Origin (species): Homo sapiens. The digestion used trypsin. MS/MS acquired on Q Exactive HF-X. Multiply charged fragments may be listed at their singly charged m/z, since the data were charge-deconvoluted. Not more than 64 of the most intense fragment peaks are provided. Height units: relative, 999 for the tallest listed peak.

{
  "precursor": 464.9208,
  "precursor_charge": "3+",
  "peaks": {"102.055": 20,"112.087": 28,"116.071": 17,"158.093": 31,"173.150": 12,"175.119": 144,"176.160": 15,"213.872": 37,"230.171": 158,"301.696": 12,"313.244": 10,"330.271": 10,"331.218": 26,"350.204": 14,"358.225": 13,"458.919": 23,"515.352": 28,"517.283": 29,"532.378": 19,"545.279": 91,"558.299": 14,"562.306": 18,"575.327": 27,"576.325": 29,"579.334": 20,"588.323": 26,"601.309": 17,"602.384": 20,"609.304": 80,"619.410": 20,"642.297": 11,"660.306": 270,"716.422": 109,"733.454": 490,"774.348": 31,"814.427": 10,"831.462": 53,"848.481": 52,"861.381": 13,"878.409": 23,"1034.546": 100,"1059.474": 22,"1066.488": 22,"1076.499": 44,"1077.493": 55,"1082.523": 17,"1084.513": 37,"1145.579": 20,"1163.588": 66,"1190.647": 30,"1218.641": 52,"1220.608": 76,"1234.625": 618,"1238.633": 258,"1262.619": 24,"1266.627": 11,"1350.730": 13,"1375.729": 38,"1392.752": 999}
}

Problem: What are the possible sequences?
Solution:
1. (+229.16)-EGEDNSK(+229.16)R - 0.99

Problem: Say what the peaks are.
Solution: imm. E (102.055), imm. R-NH3 (112.087), y1-NH3 (158.093), y1 (175.119), whole tag (230.171), y3-NH3++ (301.696), a1 (331.218), y4-H2O++ (358.225), parent-H2O+++ (458.919), y2-NH3 (515.352), a3 (517.283), y2 (532.378), b3 (545.279), b7-NH3++ (601.309), y3-NH3 (602.384), y3 (619.410), b4-H2O (642.297), b4 (660.306), y4-NH3 (716.422), y4 (733.454), b5 (774.348), y5-NH3 (831.462), y5 (848.481), b6 (861.381), y7 (1034.546), a7 (1190.647), b7 (1218.641), parent (1392.752)

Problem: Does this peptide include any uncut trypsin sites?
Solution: 1 missed: after K7.

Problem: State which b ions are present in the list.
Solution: b3, b4, b5, b6 and b7.

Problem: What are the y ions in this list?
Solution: y1, y2, y3, y4, y5 and y7.

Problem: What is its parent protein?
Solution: Desmoglein-4 (DSG4, Q86SJ6), residues 60 to 67; the same sequence is also encoded elsewhere (other genes: 2).